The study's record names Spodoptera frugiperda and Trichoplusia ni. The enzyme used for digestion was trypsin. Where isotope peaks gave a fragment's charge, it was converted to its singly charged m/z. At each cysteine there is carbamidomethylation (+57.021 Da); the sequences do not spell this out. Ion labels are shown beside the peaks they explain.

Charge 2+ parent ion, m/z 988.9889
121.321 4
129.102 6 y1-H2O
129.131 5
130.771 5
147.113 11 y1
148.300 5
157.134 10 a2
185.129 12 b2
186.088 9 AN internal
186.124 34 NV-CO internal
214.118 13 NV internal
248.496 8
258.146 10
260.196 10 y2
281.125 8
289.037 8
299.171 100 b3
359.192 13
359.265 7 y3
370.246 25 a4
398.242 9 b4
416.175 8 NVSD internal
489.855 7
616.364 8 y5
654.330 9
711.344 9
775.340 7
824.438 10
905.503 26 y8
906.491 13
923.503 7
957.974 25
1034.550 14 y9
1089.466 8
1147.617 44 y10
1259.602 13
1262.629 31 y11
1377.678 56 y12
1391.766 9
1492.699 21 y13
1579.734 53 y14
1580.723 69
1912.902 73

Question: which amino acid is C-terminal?
Lysine, K.

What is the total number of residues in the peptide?
The peptide is 18 residues long.

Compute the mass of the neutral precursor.
Multiplying (m/z − 1.00728) by 2 gives a neutral mass of 1975.963 Da.

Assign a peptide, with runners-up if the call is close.
LANVSDN[+0.9840]DLESTTEQVIK 99%

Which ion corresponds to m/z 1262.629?
For m/z 1262.629, the assignment is y11: the last 11 residues (DLESTTEQVIK), charge 1+.

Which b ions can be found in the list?
b2, b3 and b4.

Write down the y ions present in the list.
y1, y2, y3, y5, y8, y9, y10, y11, y12, y13 and y14.

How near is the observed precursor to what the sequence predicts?
Compared with the calculated m/z (988.9866), the error amounts to +2.4 ppm.